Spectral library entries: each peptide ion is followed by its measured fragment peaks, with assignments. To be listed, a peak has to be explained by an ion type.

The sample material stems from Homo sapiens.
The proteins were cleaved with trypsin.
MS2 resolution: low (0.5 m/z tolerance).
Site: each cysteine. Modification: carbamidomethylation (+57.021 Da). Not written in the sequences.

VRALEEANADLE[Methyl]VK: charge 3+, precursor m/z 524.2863
147.09 229 y1
195.10 330 y3^2
246.13 222 y2
371.21 153 y3-H2O
389.27 155 y3
440.34 382 b4
502.36 357 y4
541.34 163 a5
569.38 517 b5
570.34 204 b5+i
617.30 677 y5
618.32 197 y5+i
658.45 578 y12^2
670.40 194 y6-H2O or a6
681.40 363 b6-NH3
688.41 406 y6
689.43 180 y6+i
698.39 999 b6
699.38 402 b6+i
769.44 367 b7
770.40 148 b7+i
785.38 180 y7-NH3
802.43 361 y7
883.42 139 b8
Confidence: highly likely, 90%